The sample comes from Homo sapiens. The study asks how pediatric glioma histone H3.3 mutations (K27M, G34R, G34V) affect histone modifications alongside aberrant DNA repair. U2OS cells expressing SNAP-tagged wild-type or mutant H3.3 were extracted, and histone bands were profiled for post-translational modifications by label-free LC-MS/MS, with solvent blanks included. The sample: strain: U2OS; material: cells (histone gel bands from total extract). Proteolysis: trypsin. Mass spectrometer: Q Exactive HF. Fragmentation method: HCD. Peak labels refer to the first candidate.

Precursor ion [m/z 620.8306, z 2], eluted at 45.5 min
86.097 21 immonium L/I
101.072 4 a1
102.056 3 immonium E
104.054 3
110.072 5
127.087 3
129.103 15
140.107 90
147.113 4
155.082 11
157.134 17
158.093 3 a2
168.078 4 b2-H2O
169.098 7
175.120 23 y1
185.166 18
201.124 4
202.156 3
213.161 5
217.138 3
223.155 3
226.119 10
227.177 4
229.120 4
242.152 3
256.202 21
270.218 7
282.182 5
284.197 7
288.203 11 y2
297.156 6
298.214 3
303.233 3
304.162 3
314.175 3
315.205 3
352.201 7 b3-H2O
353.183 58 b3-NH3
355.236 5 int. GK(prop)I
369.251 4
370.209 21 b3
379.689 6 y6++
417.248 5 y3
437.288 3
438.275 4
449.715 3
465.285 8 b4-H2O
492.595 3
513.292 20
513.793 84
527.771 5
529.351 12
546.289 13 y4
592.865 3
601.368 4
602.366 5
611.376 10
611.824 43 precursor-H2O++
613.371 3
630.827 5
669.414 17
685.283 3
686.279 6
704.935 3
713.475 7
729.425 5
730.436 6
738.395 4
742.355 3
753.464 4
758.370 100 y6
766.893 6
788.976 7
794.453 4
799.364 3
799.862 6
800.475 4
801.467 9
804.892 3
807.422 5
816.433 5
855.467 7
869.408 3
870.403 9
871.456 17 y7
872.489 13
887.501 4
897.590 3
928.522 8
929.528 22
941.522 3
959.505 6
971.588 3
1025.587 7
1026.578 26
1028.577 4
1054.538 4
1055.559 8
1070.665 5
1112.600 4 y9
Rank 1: QGK(prop)IPDEELR
Conf.: 90%
PTMs: propionylation on K3
Error: +0.6 ppm